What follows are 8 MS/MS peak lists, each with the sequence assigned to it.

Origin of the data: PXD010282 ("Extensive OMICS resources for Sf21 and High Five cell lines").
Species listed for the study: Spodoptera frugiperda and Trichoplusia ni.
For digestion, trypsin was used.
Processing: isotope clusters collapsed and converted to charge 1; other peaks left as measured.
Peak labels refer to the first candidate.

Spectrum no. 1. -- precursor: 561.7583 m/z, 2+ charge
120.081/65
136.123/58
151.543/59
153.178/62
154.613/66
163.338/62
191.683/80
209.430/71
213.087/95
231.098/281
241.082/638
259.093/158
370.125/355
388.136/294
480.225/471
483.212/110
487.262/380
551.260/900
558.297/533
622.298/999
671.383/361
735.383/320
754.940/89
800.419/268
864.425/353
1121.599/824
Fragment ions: 480.225 -> y4, 551.260 -> y5 +A, 622.298 -> y6 +A, 735.383 -> y7 +L, 864.425 -> y8 +E, 259.093 -> b2 +EE, 388.136 -> b3 +E, 487.262 -> y5-CH4SO, 558.297 -> y6-CH4SO, 671.383 -> y7-CH4SO, 241.082 -> b2-H2O, 370.125 -> b3-H2O, 483.212 -> b4-H2O, 231.098 -> a2
Candidates, best first:
  EEELAAAM[Oxidation]SR (99%)
Monoisotopic mass: 1121.5023 Da
Mass error: -0.2 ppm
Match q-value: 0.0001
Taxon: Trichoplusia ni
Order not shown by the fragments: A7-R10

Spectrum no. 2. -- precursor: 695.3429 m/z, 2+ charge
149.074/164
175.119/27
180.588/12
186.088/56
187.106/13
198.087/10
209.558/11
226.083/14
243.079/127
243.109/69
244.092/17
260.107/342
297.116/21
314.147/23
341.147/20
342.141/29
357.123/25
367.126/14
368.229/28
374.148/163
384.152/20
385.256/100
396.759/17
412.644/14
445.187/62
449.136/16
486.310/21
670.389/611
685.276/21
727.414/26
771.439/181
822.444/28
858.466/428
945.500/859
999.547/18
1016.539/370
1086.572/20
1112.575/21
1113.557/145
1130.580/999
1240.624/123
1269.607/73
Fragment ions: 175.119 -> y1 +R, 385.256 -> y3 +PL, 670.389 -> y6 +PST, 771.439 -> y7 +T, 858.466 -> y8 +S, 945.500 -> y9 +S, 1016.539 -> y10 +A, 1130.580 -> y11 +N, 260.107 -> b2 +MQ, 374.148 -> b3 +N, 445.187 -> b4 +A, 368.229 -> y3-NH3, 1112.575 -> y11-H2O, 1113.557 -> y11-NH3, 1240.624 -> y12-H2O, 243.079 -> b2-NH3, 357.123 -> b3-NH3, 186.088 -> internal-NA, 243.109 -> internal-QN, 314.147 -> internal-QNA
Candidates, best first:
  MQNASSTPSTPLR (99%)
Monoisotopic mass: 1388.6718 Da
Mass error: -0.4 ppm
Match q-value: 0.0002
Order not shown by the fragments: M1-Q2, P8-T10, P11-L12

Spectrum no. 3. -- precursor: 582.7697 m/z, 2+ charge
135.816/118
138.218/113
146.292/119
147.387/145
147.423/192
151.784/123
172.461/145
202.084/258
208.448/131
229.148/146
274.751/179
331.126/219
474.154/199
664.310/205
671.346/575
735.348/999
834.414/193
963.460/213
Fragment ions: 664.310 -> y5, 735.348 -> y6 +A, 834.414 -> y7 +V, 963.460 -> y8 +E, 202.084 -> b2 +NS, 331.126 -> b3 +E, 671.346 -> y6-CH4SO
Candidates, best first:
  NSEVADM[Oxidation]VQR (90%)
Monoisotopic mass: 1163.5241 Da
Mass error: +0.7 ppm
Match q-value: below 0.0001
Taxon: Trichoplusia ni
Order not shown by the fragments: N1-S2, D6-R10

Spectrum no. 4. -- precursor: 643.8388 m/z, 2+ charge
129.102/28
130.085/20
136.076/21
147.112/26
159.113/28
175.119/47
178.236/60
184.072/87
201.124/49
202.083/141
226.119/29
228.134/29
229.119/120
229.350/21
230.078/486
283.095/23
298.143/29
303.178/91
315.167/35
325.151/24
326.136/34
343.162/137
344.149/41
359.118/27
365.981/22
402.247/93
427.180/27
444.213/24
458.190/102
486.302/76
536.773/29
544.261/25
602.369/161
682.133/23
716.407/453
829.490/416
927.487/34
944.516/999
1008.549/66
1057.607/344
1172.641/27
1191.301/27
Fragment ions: 175.119 -> y1 +R, 303.178 -> y2 +Q, 402.247 -> y3 +V, 602.369 -> y5 +SL, 716.407 -> y6 +N, 829.490 -> y7 +L, 944.516 -> y8 +D, 1057.607 -> y9 +I, 1172.641 -> y10 +D, 230.078 -> b2 +ND, 343.162 -> b3 +I, 458.190 -> b4 +D, 927.487 -> y8-NH3, 325.151 -> b3-H2O, 326.136 -> b3-NH3, 202.083 -> a2, 315.167 -> a3, 201.124 -> internal-SL, 228.134 -> internal-LN, 229.119 -> internal-DI, 344.149 -> internal-DID
Candidates, best first:
  NDIDLNSLVQR (99%)
Monoisotopic mass: 1285.6626 Da
Mass error: +0.3 ppm
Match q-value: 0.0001
Order not shown by the fragments: S7-L8

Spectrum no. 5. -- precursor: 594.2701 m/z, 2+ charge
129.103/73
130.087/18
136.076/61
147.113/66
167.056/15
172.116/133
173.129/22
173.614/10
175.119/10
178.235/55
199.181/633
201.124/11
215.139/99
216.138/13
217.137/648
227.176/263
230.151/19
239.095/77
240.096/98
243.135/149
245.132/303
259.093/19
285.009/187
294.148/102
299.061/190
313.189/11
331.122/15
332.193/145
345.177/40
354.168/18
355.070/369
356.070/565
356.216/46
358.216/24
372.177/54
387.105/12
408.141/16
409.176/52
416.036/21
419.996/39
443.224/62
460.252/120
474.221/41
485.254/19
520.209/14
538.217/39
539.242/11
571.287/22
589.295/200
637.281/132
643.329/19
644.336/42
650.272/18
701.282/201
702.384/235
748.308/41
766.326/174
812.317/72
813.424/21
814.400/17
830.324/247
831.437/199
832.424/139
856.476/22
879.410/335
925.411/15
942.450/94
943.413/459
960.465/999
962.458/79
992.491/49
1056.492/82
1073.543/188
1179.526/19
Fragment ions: 147.113 -> y1 +K, 294.148 -> y2 +M[Oxidation], 409.176 -> y3 +D, 538.217 -> y4 +E, 701.282 -> y5 +Y, 830.324 -> y6 +E, 943.413 -> y7 +I, 1056.492 -> y8 +L, 245.132 -> b2 +ML, 358.216 -> b3 +I, 129.103 -> y1-H2O, 130.087 -> y1-NH3, 230.151 -> y2-CH4SO, 345.177 -> y3-CH4SO, 474.221 -> y4-CH4SO, 520.209 -> y4-H2O, 637.281 -> y5-CH4SO, 766.326 -> y6-CH4SO, 812.317 -> y6-H2O, 879.410 -> y7-CH4SO, 992.491 -> y8-CH4SO, 217.137 -> a2, 356.216 -> internal-LIE, 408.141 -> internal-YED, 136.076 -> imm. Y
Candidates, best first:
  MLIEYEDM[Oxidation]K (99%)
Monoisotopic mass: 1186.5250 Da
Mass error: +0.5 ppm
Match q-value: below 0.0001
Order not shown by the fragments: none

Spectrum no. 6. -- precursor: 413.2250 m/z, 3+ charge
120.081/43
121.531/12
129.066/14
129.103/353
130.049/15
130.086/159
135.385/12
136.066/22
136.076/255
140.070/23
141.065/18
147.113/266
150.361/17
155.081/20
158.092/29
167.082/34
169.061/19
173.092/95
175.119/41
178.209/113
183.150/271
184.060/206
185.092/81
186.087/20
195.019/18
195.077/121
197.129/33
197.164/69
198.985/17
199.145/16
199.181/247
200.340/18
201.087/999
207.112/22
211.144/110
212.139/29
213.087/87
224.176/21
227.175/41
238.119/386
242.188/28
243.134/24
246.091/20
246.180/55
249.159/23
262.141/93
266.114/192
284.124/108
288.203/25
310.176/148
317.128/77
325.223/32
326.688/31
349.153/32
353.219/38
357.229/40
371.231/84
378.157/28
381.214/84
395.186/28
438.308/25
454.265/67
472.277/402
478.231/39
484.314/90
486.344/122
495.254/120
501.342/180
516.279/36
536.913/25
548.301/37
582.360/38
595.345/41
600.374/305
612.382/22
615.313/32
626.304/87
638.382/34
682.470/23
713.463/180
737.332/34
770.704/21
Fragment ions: 147.113 -> y1 +K, 310.176 -> y2 +Y, 381.214 -> y3 +A, 495.254 -> y4 +N, 626.304 -> y5 +M, 242.188 -> b2 +KL, 371.231 -> b3 +E, 484.314 -> b4 +L, 612.382 -> b5 +Q, 129.103 -> y1-H2O, 130.086 -> y1-NH3, 478.231 -> y4-NH3, 737.332 -> y6-NH3, 224.176 -> b2-H2O, 353.219 -> b3-H2O, 595.345 -> b5-NH3, 317.128 -> internal-MNA, 349.153 -> internal-NAY, 136.076 -> imm. Y
Candidates, best first:
  KLELQMNAYK (99%)
Monoisotopic mass: 1236.6536 Da
Mass error: -0.4 ppm
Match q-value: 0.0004
Order not shown by the fragments: K1-L2

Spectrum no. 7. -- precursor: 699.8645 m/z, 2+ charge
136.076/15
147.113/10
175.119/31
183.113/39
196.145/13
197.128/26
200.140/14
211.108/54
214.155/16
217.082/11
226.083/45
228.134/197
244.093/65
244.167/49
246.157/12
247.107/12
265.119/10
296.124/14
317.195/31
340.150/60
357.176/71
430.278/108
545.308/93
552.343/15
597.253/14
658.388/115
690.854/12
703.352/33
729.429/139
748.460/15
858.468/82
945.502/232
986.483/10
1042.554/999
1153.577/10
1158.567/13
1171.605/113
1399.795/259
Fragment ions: 175.119 -> y1 +R, 246.157 -> y2 +A, 317.195 -> y3 +A, 430.278 -> y4 +L, 545.308 -> y5 +D, 658.388 -> y6 +L, 729.429 -> y7 +A, 858.468 -> y8 +E, 945.502 -> y9 +S, 1042.554 -> y10 +P, 1171.605 -> y11 +E, 228.134 -> b2 +LN, 357.176 -> b3 +E, 1153.577 -> b11, 211.108 -> b2-NH3, 340.150 -> b3-NH3, 200.140 -> a2, 690.854 -> parent-H2O++, 217.082 -> internal-SE, 226.083 -> internal-NE-H2O, 244.093 -> internal-NE
Candidates, best first:
  LNEPSEALDLAAR (99%)
Monoisotopic mass: 1397.7151 Da
Mass error: -0.4 ppm
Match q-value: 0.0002
Order not shown by the fragments: L1-N2

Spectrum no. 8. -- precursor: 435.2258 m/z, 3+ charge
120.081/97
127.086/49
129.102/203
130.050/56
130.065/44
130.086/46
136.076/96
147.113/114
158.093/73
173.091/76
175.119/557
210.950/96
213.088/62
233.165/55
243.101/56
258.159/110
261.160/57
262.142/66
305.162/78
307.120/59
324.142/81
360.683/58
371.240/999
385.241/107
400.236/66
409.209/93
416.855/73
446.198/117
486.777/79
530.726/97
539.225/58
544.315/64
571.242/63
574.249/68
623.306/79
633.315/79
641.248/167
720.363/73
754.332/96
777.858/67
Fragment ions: 147.113 -> y1 +K, 262.142 -> y2 +D, 409.209 -> y3 +F, 623.306 -> y5 +DV, 720.363 -> y6 +P, 360.683 -> y6++, 129.102 -> y1-H2O, 130.086 -> y1-NH3, 120.081 -> imm. F
Candidates, best first:
  KLNNNPDVFDK (90%)
Monoisotopic mass: 1302.6568 Da
Mass error: -1.0 ppm
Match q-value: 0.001
Order not shown by the fragments: K1-N5, D7-V8